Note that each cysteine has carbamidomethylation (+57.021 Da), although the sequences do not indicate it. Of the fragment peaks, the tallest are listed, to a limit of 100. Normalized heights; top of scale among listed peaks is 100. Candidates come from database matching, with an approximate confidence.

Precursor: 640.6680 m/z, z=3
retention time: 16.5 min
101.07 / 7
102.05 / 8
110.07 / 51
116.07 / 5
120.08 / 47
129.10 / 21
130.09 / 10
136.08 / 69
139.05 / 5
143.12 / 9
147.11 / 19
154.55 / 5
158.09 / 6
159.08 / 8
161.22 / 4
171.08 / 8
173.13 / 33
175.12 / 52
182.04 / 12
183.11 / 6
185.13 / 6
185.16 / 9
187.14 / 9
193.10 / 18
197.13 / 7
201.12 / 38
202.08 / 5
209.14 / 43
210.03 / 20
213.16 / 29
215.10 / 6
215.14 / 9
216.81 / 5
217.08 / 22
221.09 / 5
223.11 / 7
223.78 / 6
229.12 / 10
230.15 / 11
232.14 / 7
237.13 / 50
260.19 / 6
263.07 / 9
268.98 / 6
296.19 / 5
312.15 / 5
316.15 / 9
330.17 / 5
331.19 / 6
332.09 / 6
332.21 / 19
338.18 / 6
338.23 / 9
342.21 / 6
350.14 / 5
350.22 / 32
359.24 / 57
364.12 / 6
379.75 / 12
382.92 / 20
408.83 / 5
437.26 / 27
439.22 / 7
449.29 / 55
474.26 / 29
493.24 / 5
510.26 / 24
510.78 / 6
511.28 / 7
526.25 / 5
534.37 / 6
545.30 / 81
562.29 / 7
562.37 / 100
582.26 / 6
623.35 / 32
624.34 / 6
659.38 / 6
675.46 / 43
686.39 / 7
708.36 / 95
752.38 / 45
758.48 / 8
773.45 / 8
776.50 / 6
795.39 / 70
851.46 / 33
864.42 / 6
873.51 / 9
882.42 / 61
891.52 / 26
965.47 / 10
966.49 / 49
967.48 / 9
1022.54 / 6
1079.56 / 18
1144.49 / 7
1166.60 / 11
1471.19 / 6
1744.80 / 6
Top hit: HVLVLLTDM[Oxidation]SSYADALR (confident, 99%)
PTMs: oxidation on M9
Molecular formula: C84H138N22O27S
Calculated monoisotopic mass: 1918.9822 Da
Explained intensity: 62%
Precursor neutral mass: 1918.982 Da
Peak annotations: 110.07 [Imm-H]; 136.08 [Imm-Y]; 158.09 [y1-17]; 175.12 [y1]; 185.13 [internal AL]; 185.16 [internal VL-28]; 187.14 [internal LT-28]; 197.13 [internal LT-18]; 209.14 [a2]; 213.16 [internal VL]; 215.14 [internal LT]; 217.08 [internal TD]; 237.13 [b2]; 263.07 [internal DM[Oxidation]]; 312.15 [internal LTD-18]; 330.17 [internal LTD]; 332.21 [b3-18]; 338.23 [b6^2]; 342.21 [y3-17]; 350.22 [b3]; 359.24 [y3]; 364.12 [internal TDM[Oxidation]]; 379.75 [b7-18^2]; 437.26 [b8-18^2]; 449.29 [b4]; 474.26 [y4]; 510.78 [b9-18^2]; 534.37 [a5]; 545.30 [y5]; 562.37 [b5]; 675.46 [b6]; 708.36 [y6]; 758.48 [b7-18]; 776.50 [b7]; 795.39 [y7]; 864.42 [y8-18]; 873.51 [b8-18]; 882.42 [y8]; 891.52 [b8]; 965.47 [y9-64]; 1144.49 [y10]

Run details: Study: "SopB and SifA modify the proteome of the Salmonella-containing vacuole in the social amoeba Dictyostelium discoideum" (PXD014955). The study covers Dictyostelium discoideum and Salmonella enterica subsp. enterica serovar Typhimurium str. 14028S. Sample conditions: fraction: gel slice 5. Protein digestion was performed with trypsin. The peptide ions were fragmented by HCD; the mass spectrometer was Q Exactive.